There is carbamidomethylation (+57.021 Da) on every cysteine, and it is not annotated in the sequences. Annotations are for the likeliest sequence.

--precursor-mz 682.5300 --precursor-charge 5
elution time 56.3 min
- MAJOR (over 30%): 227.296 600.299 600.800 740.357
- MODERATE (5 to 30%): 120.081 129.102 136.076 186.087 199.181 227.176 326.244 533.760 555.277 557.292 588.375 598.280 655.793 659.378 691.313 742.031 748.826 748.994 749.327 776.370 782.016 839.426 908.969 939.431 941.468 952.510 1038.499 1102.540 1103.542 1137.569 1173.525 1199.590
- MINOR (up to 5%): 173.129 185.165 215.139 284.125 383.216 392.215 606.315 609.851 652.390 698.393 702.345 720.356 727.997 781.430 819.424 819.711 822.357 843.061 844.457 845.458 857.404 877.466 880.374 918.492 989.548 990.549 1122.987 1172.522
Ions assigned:
392.215 y4
555.277 y5 +Y
740.357 y7 +GQ
839.426 y8 +V
952.510 y9 +L
533.760 b9(2+)
598.280 b10(2+) +E
655.793 b11(2+) +D
691.313 b12(2+) +A
748.826 b13(2+) +D
822.357 b14(2+) +F
1122.987 b19(2+)
748.994 b19(3+)
1172.522 b20(2+) +V
782.016 b20(3+)
819.711 b21(3+) +L
857.404 b22(3+) +L
129.102 y1-H2O
326.244 internal-VLL
120.081 imm. F
136.076 imm. Y
749.327 b13(2+) isotope
First choice: FHEFHSPALEDADFDNKPM[Oxidation]VLLVGQYSTGK
Estimated probability: 90%
Monoisotopic mass: 3407.6132 Da
Mass error: +0.1 ppm
Backbone bonds with an ion: 13 of 29
Stretches of unproven order: F1-L9, D15-M19, G24-Q25, S27-K30

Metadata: The biological source of the sample is Homo sapiens. Proteins were proteolysed with trypsin. Run on Orbitrap Exploris 480, fragmented with HCD.